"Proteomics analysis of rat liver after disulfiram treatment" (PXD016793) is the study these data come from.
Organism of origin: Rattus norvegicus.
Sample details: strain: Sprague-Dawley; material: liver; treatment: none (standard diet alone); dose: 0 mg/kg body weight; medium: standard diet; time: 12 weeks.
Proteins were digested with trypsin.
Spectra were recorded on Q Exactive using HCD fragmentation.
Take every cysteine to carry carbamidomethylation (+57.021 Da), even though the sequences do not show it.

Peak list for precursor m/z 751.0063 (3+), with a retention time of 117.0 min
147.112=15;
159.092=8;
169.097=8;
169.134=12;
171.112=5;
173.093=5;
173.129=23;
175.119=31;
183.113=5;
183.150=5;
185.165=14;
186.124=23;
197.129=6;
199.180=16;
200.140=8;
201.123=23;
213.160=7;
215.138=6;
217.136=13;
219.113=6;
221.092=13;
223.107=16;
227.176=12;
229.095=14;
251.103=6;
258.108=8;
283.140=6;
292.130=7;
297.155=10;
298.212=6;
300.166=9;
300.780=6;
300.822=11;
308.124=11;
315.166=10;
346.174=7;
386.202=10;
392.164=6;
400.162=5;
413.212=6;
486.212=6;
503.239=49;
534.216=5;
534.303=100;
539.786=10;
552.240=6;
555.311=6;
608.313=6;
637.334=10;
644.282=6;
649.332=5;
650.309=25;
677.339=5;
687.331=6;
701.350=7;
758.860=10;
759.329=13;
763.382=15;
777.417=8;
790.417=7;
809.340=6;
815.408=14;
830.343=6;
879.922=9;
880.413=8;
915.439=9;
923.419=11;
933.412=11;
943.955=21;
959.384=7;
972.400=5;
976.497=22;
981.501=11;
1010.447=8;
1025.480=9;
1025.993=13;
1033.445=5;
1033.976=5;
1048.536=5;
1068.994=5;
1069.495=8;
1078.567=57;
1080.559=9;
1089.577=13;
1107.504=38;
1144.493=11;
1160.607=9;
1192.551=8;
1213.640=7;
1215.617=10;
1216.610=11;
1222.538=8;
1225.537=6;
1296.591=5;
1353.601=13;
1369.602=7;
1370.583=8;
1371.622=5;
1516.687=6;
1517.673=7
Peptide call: GKEAPFN(deam)HFDPSCLFPACR
Certainty: 90%
Modified residues: deamidation on N7
Mass error: -0.7 ppm
Matched intensity: 26%
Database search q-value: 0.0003
Source protein: Carbonic anhydrase 3 (Ca3, P14141)
Taxon: Rattus norvegicus
Order not shown by the fragments: G1-K2, P5-H8, P16-C18
What each peak is: 169.097 b(2)-NH3, 175.119 y(1), 186.124 b(2), 297.155 b(3)-H2O, 315.166 b(3), 386.202 b(4), 400.162 int FN(deam)H, 486.212 y(4)-NH3, 503.239 y(4), 644.282 int PFN(deam)HF, 650.309 y(5), 763.382 y(6), 923.419 y(7), 933.412 y(15)++, 1010.447 y(8), 1033.445 y(17)++, 1107.504 y(9), 1144.493 b(10), 1222.538 y(10), 1369.602 y(11)